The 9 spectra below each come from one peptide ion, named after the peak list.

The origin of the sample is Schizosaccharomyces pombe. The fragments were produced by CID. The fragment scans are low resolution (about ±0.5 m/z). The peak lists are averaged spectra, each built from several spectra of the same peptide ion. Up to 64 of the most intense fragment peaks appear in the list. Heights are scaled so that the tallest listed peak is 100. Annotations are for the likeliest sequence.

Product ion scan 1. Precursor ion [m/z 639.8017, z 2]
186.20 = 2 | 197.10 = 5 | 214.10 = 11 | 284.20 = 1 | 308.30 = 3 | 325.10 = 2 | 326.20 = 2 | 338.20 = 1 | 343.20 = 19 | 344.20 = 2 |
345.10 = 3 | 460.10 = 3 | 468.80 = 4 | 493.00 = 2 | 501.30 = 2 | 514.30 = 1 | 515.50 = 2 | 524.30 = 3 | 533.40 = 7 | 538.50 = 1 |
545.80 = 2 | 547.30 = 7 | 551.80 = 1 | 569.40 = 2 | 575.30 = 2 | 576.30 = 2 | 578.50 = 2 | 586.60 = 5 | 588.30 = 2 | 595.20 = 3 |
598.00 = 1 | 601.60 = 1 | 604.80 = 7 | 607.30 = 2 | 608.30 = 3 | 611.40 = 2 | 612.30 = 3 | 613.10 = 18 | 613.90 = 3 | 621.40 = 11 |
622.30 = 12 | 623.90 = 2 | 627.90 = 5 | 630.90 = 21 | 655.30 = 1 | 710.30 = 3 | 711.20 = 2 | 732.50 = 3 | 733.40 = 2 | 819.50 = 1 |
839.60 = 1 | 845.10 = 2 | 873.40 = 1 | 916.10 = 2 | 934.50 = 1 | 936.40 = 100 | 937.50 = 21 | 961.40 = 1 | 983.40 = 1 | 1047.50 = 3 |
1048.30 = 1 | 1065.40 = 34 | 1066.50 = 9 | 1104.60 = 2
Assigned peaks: [(345.10, "y3 +GIR"), (547.30, "y5 +SD"), (710.30, "y6 +Y"), (936.40, "y8 +PE"), (468.80, "y8++"), (1065.40, "y9 +E"), (533.40, "y9++"), (214.10, "b2 +NV"), (343.20, "b3 +E"), (1047.50, "y9-H2O"), (524.30, "y9-H2O++"), (197.10, "b2-NH3"), (325.10, "b3-H2O"), (326.20, "b3-NH3"), (186.20, "a2"), (630.90, "precursor-H2O++"), (711.20, "y6 iso1"), (937.50, "y8 iso1"), (1048.30, "y9-H2O iso1"), (1066.50, "y9 iso1")]
Hits:
- NVEPEYSDGIR | very high
Monoisotopic mass: 1277.5888 Da
Matched intensity: 67%
Bonds covered: 5 of 10
Residues the ladder does not order: N1-V2, P4-E5, S7-D8, G9-R11

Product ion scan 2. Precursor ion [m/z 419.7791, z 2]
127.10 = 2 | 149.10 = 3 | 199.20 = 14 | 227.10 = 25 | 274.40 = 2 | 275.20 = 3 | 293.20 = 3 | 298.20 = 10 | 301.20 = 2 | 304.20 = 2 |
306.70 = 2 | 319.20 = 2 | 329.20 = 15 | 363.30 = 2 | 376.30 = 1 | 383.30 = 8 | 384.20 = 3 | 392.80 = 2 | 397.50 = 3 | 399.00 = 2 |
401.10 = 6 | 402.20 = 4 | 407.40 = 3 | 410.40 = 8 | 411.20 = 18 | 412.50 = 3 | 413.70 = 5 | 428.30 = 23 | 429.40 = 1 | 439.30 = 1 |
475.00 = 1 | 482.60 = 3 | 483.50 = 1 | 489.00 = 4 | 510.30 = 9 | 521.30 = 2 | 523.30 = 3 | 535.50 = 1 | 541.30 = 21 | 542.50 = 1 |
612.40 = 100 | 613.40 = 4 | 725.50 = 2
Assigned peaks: [(329.20, "y3 +PGR"), (428.30, "y4 +V"), (541.30, "y5 +I"), (612.40, "y6 +A"), (227.10, "b2 +IL"), (298.20, "b3 +A"), (510.30, "b5 +IV"), (523.30, "y5-H2O"), (199.20, "a2"), (383.30, "a4"), (429.40, "y4 iso1"), (613.40, "y6 iso1")]
Hits:
- ILAIVPGR | very high
Monoisotopic mass: 837.5436 Da
Matched intensity: 71%
Bonds covered: 4 of 7
Residues the ladder does not order: P6-R8

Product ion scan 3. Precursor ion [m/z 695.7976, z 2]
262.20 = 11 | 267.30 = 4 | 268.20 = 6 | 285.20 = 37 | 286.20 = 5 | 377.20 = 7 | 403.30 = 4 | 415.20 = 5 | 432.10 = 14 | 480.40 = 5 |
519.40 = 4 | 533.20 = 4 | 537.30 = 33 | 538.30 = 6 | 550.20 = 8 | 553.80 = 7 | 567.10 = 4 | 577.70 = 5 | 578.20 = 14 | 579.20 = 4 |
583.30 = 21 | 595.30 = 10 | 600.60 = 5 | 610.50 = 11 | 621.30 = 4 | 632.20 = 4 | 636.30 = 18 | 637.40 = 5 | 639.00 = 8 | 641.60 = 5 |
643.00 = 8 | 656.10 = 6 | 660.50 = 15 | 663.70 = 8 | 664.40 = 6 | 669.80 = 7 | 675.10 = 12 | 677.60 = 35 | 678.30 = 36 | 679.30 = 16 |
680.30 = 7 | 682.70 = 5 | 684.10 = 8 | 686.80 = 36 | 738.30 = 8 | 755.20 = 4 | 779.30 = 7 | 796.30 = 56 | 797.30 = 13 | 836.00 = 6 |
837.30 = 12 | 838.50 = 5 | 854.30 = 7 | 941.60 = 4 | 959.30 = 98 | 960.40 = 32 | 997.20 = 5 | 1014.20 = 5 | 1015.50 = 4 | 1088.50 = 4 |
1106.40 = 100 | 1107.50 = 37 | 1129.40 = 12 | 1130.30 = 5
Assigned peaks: [(262.20, "y2 +SR"), (377.20, "y3 +D"), (537.30, "y4 +C(cam)"), (636.30, "y5 +V"), (796.30, "y6 +C(cam)"), (959.30, "y7 +Y"), (1106.40, "y8 +F"), (553.80, "y8++"), (610.50, "y9++ +L"), (285.20, "b3 +NGL"), (432.10, "b4 +F"), (595.30, "b5 +Y"), (755.20, "b6 +C(cam)"), (854.30, "b7 +V"), (1129.40, "b9 +C(cam)D"), (779.30, "y6-NH3"), (1088.50, "y8-H2O"), (268.20, "b3-NH3"), (415.20, "b4-NH3"), (578.20, "b5-NH3"), (738.30, "b6-NH3"), (837.30, "b7-NH3"), (686.80, "precursor-H2O++"), (538.30, "y4 iso1"), (579.20, "b5-NH3 iso1"), (637.40, "y5 iso1"), (797.30, "y6 iso1"), (960.40, "y7 iso1"), (1107.50, "y8 iso1"), (1130.30, "b9 iso1")]
Hits:
- NGLFYC(cam)VC(cam)DSR | very high
Monoisotopic mass: 1389.5806 Da
Matched intensity: 68%
Bonds covered: 8 of 10
Residues the ladder does not order: N1-G2, S10-R11

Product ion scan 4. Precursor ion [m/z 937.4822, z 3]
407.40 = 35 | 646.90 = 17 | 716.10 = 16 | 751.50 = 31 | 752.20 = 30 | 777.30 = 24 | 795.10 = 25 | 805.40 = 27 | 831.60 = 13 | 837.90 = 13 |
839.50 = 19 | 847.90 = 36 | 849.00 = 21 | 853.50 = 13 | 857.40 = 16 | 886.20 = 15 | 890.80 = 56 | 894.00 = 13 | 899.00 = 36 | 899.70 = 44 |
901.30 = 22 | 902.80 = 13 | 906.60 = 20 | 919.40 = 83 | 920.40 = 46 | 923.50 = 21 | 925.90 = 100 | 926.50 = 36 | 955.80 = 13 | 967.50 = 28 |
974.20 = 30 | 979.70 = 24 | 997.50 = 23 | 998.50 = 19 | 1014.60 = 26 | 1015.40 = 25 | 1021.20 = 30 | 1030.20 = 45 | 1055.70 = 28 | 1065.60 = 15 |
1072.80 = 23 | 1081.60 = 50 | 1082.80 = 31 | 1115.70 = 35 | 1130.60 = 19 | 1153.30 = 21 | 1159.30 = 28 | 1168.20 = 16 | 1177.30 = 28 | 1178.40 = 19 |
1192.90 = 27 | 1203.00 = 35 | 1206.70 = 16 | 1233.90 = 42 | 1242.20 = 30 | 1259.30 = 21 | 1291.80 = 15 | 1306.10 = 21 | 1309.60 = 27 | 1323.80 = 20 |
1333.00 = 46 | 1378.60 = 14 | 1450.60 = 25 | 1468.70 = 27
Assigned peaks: [(407.40, "y3 +LFK"), (853.50, "y8"), (967.50, "y9 +N"), (1081.60, "y10 +N"), (1309.60, "y12 +DI"), (899.00, "y17++"), (955.80, "y18++ +L"), (1014.60, "b9"), (1115.70, "b10 +T"), (751.50, "b14++"), (979.70, "b18++"), (1030.20, "b19++ +T"), (1130.60, "b21++ +SN"), (1159.30, "b22++ +G"), (1203.00, "b23++ +S"), (1259.30, "b24++ +L"), (1333.00, "b25++ +F"), (1021.20, "b19-H2O++"), (1323.80, "b25-H2O++")]
Hits:
- LVLLGNQYLTSGNQDINNTSNGSLFK | high
Monoisotopic mass: 2809.4246 Da
Matched intensity: 32%
Bonds covered: 13 of 25
Residues the ladder does not order: L1-Y8, S11-Q14, D15-I16, S20-N21

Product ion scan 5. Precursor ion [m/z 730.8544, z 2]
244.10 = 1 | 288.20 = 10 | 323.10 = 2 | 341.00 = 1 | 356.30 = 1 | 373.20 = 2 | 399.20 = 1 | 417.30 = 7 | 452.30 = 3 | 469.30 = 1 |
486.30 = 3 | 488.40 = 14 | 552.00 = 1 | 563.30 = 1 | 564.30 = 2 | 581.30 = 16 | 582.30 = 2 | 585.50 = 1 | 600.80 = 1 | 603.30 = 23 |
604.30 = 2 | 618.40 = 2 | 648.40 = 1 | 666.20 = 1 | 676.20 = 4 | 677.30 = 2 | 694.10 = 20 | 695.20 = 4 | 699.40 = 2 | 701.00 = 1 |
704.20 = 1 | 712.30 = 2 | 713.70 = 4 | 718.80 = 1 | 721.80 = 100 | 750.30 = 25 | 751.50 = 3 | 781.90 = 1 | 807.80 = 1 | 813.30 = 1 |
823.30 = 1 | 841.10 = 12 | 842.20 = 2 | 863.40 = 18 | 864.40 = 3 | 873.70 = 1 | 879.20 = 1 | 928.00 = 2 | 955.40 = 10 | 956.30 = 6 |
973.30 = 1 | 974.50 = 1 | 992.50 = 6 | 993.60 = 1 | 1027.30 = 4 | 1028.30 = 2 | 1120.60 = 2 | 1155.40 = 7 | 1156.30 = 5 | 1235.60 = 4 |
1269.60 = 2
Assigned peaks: [(288.20, "y2 +LR"), (417.30, "y3 +E"), (488.40, "y4 +A"), (603.30, "y5 +D"), (750.30, "y6 +F"), (863.40, "y7 +L"), (992.50, "y8 +E"), (1120.60, "y9 +Q"), (1235.60, "y10 +D"), (452.30, "b4-NH3"), (581.30, "b5-NH3"), (955.40, "b8-H2O"), (1027.30, "b9-NH3"), (1155.40, "b10-H2O"), (721.80, "precursor-H2O++"), (582.30, "b5-NH3 iso1"), (604.30, "y5 iso1"), (864.40, "y7 iso1"), (993.60, "y8 iso1"), (1028.30, "b9-NH3 iso1"), (1156.30, "b10-H2O iso1")]
Hits:
- QPDQELFDAELR | very high
Monoisotopic mass: 1459.6943 Da
Matched intensity: 72%
Bonds covered: 9 of 11
Residues the ladder does not order: Q1-P2, L11-R12

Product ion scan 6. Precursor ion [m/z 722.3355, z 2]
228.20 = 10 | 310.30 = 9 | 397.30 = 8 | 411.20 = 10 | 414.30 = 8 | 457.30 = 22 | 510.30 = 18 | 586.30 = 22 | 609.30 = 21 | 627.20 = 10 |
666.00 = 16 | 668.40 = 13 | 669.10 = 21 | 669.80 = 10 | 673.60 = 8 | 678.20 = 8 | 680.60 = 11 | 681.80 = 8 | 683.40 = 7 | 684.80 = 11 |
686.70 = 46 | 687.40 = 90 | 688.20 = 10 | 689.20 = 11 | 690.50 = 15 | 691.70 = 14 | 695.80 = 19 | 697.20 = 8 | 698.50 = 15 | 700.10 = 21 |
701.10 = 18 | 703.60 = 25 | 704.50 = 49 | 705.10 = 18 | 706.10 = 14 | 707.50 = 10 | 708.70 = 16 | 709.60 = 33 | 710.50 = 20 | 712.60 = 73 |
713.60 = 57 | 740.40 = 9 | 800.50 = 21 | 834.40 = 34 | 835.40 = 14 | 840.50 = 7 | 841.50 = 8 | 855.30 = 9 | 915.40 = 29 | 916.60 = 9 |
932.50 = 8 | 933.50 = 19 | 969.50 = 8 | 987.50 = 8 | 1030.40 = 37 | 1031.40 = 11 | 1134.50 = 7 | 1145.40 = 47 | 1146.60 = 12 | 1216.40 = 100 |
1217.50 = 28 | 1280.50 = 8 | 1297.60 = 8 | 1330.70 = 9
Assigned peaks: [(310.30, "y2 +YK"), (457.30, "y3 +F"), (586.30, "y4 +E"), (687.40, "y5 +T"), (800.50, "y6 +L"), (915.40, "y7 +D"), (1030.40, "y8 +D"), (1145.40, "y9 +D"), (1216.40, "y10 +A"), (1330.70, "y11 +N"), (666.00, "y11++"), (228.20, "b2 +IN"), (414.30, "b4 +AD"), (987.50, "b9"), (1134.50, "b10 +F"), (1297.60, "b11 +Y"), (397.30, "b4-NH3"), (627.20, "b6-NH3"), (740.40, "b7-NH3"), (840.50, "b8-H2O"), (841.50, "b8-NH3"), (969.50, "b9-H2O"), (1280.50, "b11-NH3"), (916.60, "y7 iso1"), (1031.40, "y8 iso1"), (1146.60, "y9 iso1"), (1217.50, "y10 iso1")]
Hits:
- INADDDLTEFYK | very high
Monoisotopic mass: 1442.6565 Da
Matched intensity: 44%
Bonds covered: 11 of 11
Residues the ladder does not order: none

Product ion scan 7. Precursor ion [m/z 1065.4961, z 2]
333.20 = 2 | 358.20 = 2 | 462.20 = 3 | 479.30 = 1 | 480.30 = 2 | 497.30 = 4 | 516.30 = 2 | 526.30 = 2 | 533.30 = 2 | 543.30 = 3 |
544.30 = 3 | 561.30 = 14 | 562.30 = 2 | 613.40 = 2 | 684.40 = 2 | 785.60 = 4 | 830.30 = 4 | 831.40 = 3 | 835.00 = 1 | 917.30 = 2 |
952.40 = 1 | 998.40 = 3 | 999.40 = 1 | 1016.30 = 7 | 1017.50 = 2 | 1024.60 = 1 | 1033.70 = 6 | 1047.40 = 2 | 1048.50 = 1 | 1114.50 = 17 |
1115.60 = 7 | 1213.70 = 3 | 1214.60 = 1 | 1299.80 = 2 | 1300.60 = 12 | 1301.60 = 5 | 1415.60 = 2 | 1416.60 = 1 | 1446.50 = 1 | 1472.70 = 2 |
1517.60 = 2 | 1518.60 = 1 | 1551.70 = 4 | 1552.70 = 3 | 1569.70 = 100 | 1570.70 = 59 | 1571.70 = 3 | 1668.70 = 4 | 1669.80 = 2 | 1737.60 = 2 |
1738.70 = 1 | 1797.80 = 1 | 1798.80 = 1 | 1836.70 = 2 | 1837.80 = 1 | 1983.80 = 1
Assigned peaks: [(613.40, "y5"), (684.40, "y6 +A"), (1114.50, "y10"), (1213.70, "y11 +V"), (1300.60, "y12 +S"), (1569.70, "y15 +PGD"), (785.60, "y15++"), (1668.70, "y16 +V"), (462.20, "b4"), (561.30, "b5 +V"), (830.30, "b8 +PGD"), (1016.30, "b10 +SV"), (1517.60, "b15"), (1983.80, "b19"), (1551.70, "y15-H2O"), (543.30, "b5-H2O"), (998.40, "b10-H2O"), (562.30, "b5 iso1"), (1115.60, "y10 iso1"), (1214.60, "y11 iso1"), (1301.60, "y12 iso1"), (1518.60, "b15 iso1"), (1570.70, "y15 iso1"), (1669.80, "y16 iso1")]
Hits:
- M(ox)GQEVPGDSVGPEFAGYVFK | very high
Monoisotopic mass: 2128.9776 Da
Matched intensity: 81%
Bonds covered: 8 of 19
Residues the ladder does not order: M1-E4, P6-D8, G11-F14, G16-F19

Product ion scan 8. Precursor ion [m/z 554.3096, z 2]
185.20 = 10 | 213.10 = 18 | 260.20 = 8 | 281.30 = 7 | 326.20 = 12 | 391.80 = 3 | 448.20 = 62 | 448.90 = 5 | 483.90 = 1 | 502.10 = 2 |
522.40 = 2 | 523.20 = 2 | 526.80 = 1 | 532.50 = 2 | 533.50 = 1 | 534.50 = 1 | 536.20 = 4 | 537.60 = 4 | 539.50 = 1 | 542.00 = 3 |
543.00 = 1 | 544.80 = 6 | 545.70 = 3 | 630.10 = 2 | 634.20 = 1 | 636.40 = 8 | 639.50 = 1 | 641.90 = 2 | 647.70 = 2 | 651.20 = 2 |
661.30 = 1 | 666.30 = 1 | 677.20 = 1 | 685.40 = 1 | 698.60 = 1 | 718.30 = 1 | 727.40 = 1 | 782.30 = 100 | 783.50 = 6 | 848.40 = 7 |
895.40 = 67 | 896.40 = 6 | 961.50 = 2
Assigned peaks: [(260.20, "y2 +IK"), (782.30, "y6"), (391.80, "y6++"), (895.40, "y7 +L"), (448.20, "y7++"), (213.10, "b2 +LV"), (326.20, "b3 +L"), (848.40, "b7"), (961.50, "b8 +I"), (185.20, "a2"), (896.40, "y7 iso1")]
Hits:
- LVLPYM(ox)DIK | very high
Monoisotopic mass: 1106.6046 Da
Matched intensity: 79%
Bonds covered: 4 of 8
Residues the ladder does not order: L1-V2, P4-D7

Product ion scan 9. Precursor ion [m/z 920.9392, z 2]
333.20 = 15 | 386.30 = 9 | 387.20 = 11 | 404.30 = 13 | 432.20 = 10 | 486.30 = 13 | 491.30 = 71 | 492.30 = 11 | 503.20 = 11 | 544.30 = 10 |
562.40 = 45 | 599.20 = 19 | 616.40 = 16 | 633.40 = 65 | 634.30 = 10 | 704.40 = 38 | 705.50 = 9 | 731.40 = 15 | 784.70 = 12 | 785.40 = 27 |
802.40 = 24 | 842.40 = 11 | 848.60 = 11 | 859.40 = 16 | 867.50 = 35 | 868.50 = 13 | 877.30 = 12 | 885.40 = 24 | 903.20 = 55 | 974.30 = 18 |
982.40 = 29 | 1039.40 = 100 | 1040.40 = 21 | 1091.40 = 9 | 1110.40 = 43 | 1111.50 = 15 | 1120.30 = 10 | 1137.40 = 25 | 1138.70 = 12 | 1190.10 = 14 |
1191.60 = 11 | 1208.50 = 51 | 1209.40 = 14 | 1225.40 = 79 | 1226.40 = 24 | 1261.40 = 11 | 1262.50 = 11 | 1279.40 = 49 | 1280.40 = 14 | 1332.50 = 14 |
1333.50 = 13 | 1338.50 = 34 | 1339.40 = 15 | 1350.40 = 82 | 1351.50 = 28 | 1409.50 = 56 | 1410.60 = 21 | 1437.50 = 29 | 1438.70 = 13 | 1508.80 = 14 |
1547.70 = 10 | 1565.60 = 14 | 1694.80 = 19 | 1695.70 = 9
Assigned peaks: [(404.30, "y3 +QEK"), (491.30, "y4 +S"), (562.40, "y5 +A"), (633.40, "y6 +A"), (704.40, "y7 +A"), (867.50, "y8 +Y"), (982.40, "y9 +D"), (1039.40, "y10 +G"), (1110.40, "y11 +A"), (1225.40, "y12 +D"), (1338.50, "y13 +L"), (1409.50, "y14 +A"), (1508.80, "y15 +V"), (333.20, "b3 +NFA"), (432.20, "b4 +V"), (503.20, "b5 +A"), (616.40, "b6 +L"), (731.40, "b7 +D"), (802.40, "b8 +A"), (859.40, "b9 +G"), (974.30, "b10 +D"), (1137.40, "b11 +Y"), (1208.50, "b12 +A"), (1279.40, "b13 +A"), (1350.40, "b14 +A"), (1437.50, "b15 +S"), (1565.60, "b16 +Q"), (1694.80, "b17 +E"), (387.20, "y3-NH3"), (544.30, "y5-H2O"), (486.30, "b5-NH3"), (599.20, "b6-NH3"), (785.40, "b8-NH3"), (842.40, "b9-NH3"), (1120.30, "b11-NH3"), (1191.60, "b12-NH3"), (1261.40, "b13-H2O"), (1332.50, "b14-H2O"), (1547.70, "b16-H2O"), (492.30, "y4 iso1"), (634.30, "y6 iso1"), (705.50, "y7 iso1"), (868.50, "y8 iso1"), (1040.40, "y10 iso1"), (1111.50, "y11 iso1"), (1209.40, "b12 iso1"), (1226.40, "y12 iso1"), (1280.40, "b13 iso1"), (1339.40, "y13 iso1"), (1351.50, "b14 iso1"), (1410.60, "y14 iso1"), (1438.70, "b15 iso1"), (1695.70, "b17 iso1")]
Hits:
- NFAVALDAGDYAAASQEK | very high
Monoisotopic mass: 1839.8639 Da
Matched intensity: 88%
Bonds covered: 15 of 17
Residues the ladder does not order: N1-A3